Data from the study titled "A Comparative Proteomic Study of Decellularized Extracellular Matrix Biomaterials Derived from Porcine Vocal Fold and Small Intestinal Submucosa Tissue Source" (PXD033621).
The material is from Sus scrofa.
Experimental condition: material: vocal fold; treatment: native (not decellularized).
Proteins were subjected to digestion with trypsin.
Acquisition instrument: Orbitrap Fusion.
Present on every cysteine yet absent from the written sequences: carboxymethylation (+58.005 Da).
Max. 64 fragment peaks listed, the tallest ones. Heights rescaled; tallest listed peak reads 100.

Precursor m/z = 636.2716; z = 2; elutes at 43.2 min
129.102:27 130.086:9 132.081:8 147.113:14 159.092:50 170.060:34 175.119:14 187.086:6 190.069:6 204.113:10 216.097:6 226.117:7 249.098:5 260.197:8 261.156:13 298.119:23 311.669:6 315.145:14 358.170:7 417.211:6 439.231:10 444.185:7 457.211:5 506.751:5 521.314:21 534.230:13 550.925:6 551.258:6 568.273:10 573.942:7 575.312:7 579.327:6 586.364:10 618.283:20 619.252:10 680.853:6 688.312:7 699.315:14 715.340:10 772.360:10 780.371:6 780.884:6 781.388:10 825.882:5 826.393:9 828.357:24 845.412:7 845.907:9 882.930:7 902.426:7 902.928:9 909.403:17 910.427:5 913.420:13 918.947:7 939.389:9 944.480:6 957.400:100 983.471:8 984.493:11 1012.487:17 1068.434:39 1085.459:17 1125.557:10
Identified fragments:
- y7, 957.400
- imm(W), 159.092
- y8-NH3, 1068.434
- y6, 828.357
- b2-NH3, 298.119
- y8, 1085.459
- y5, 699.315
- y1, 175.119
- b2, 315.145
- y8-H2O^2, 534.230
- y4, 568.273
- y3, 439.231
- y7-H2O, 939.389
- b3, 444.185
Candidate: WQEEMETYR
How sure: 99%
Runners-up: none in contention
Mods: none; Matched intensity: 42%; Cleavages seen: 7 of 8